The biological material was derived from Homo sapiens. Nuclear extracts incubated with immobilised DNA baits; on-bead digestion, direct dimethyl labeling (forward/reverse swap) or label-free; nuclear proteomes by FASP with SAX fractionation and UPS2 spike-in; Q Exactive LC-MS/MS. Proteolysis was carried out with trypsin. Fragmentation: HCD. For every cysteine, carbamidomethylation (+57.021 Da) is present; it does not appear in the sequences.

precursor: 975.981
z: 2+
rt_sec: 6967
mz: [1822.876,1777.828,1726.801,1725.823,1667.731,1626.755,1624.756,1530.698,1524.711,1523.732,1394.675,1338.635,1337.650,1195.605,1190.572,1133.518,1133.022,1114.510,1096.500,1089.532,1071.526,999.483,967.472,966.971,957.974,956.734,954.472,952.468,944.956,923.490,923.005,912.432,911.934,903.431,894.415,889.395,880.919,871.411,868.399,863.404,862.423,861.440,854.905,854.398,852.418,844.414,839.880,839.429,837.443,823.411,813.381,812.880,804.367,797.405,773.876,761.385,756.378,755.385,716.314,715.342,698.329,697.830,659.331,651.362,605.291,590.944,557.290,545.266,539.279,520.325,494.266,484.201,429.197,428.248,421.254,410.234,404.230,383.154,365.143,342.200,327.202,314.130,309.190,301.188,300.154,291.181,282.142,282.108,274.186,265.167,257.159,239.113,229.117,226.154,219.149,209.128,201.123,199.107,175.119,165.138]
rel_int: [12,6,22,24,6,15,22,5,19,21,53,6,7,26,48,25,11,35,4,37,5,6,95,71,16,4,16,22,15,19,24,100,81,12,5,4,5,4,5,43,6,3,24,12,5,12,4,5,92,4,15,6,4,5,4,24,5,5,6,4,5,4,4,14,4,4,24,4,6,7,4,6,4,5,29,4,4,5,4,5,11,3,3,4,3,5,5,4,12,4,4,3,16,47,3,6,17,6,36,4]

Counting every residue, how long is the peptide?
It contains 16 residues.

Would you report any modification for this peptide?
No, there is none to report.

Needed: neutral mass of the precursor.
Multiplying (m/z − 1.00728) by 2 gives a neutral mass of 1949.947 Da.

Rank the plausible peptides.
KPTTEGFTHDWMVFVR [firm, 99%]

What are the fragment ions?
- y15^2 iso1, 912.432
- precursor-NH3^2, 967.472
- y6, 837.443
- y15^2, 911.934
- precursor-H2O^2, 966.971
- y11, 1394.675
- y9, 1190.572
- b2, 226.154
- y14^2, 863.404
- y8, 1089.532
- y1, 175.119
- b10, 1114.510
- y3, 421.254
- y14, 1725.823
- b7, 761.385
- b5, 557.290
- y14-NH3^2, 854.905
- y13, 1624.756
- y7, 952.468
- y5, 651.362
- y2, 274.186
- y15, 1822.876
- b8-H2O, 844.414
- y14-H2O^2, 854.398
- y15-NH3^2, 903.431
- b3, 327.202
- y4, 520.325
- y10, 1337.650
- y13^2, 812.880
- b8, 862.423
- b12^2, 716.314
- b2-NH3, 209.128
- b5-H2O, 539.279
- b9, 999.483
- int PT, 199.107
- b13, 1530.698
- int PTT-H2O, 282.142
- y11^2 iso1, 698.329
- y8-H2O, 1071.526
- b4, 428.248
- int PTTE, 429.197
- y8^2, 545.266
- y13-NH3^2, 804.367
- y11^2, 697.830
- y2-NH3, 257.159
- b10-H2O, 1096.500
- b4-H2O, 410.234
- y3-NH3, 404.230
- b3-H2O, 309.190
- int PTT, 300.154
- int TH, 239.113

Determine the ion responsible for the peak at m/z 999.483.
Peak at m/z 999.483, assigned b9: the first 9 residues (KPTTEGFTH), charge 1+.

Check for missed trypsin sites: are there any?
No, none.

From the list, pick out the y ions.
y1, y2, y3, y4, y5, y6, y7, y8, y9, y10, y11, y13, y14 and y15.

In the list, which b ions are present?
b2, b3, b4, b5, b7, b8, b9, b10, b12 and b13.